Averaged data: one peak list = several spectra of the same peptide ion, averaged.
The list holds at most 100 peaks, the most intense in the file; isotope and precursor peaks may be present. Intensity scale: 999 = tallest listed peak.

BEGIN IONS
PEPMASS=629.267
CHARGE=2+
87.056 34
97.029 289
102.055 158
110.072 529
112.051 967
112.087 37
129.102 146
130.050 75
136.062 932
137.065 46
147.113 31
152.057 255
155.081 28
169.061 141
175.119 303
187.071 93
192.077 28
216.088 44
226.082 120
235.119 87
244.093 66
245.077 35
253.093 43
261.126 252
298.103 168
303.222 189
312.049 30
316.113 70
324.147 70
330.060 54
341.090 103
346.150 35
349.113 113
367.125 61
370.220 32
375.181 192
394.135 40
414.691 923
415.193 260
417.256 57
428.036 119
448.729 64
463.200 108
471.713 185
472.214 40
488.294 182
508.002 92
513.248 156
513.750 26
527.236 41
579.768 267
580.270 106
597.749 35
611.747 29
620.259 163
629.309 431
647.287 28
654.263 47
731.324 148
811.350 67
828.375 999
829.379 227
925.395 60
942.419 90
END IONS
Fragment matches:
- y1, 175.12
- y3, 417.26
- y4, 488.29
- y5, 731.32
- y6, 828.38
- y6 2+, 414.69
- y7, 942.42
- y7 2+, 471.71
- b2, 187.07
- b3, 316.11
- y6-NH3, 811.35
- y7-NH3, 925.40
- y7-NH3 2+, 463.20
- b2-H2O, 169.06
- b3-H2O, 298.10
- a1, 102.06
- p-H2O 2+, 620.26
- internal-EN-H2O, 226.08
- internal-EN, 244.09
- internal-PY[Phospho], 341.09
- internal-PY[Phospho]ANK, 654.26
- imm N, 87.06
- imm R-NH3, 112.09
- y6 2+ M+1, 415.19
- y7 2+ M+1, 472.21
- y6 M+1, 829.38
Top candidate: EGENPY[Phospho]ANKR (99%)
PTMs: phosphorylation on Y6
Chemical formula: C49H77N16O21P
Calculated monoisotopic mass: 1256.5187 Da
Protein: GTPase Der (der, P0A6P5)
Species: Escherichia coli

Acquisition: Species sampled: Escherichia coli. Fragment ions were generated by HCD.